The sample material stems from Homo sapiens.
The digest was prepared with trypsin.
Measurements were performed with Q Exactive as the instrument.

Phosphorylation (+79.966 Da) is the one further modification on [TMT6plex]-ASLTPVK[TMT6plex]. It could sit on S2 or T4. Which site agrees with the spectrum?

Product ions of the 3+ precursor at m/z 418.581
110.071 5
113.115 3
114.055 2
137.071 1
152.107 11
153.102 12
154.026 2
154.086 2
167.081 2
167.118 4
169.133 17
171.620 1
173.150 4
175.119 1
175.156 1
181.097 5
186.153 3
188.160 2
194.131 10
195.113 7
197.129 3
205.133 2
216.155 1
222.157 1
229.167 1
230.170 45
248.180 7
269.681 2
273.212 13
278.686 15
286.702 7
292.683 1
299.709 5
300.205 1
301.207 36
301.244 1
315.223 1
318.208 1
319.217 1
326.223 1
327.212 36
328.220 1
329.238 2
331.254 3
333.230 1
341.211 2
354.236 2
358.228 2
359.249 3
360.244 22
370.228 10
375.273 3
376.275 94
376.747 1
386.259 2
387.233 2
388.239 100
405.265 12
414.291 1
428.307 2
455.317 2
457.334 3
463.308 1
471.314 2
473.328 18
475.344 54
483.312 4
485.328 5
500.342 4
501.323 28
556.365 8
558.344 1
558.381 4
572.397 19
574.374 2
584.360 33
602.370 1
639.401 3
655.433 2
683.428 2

The site is T4, that is, [TMT6plex]-ASLT[Phospho]PVK[TMT6plex]. The evidence from b2 at 388.239 and b3 at 501.323 fits T4 and not S2.

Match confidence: 0.90
Alternatives: [TMT6plex]-ASIT[Phospho]PVK[TMT6plex] [0.10]
Ion assignments under the best match: 388.239 b2 | 376.275 y1 | 475.344 y2 | 230.170 whole tag | 301.207 b1 | 584.360 b4-H3PO4 | 501.323 b3 | 360.244 a2 | 572.397 y3 | 473.328 a3 | 169.133 int(PV-CO) | 273.212 a1 | 370.228 b2-H2O | 286.702 y3++ | 483.312 b3-H2O | 359.249 y1-NH3 | 197.129 int(PV) | 457.334 y2-H2O | 655.433 y4-H3PO4 | 328.220 y4-H3PO4++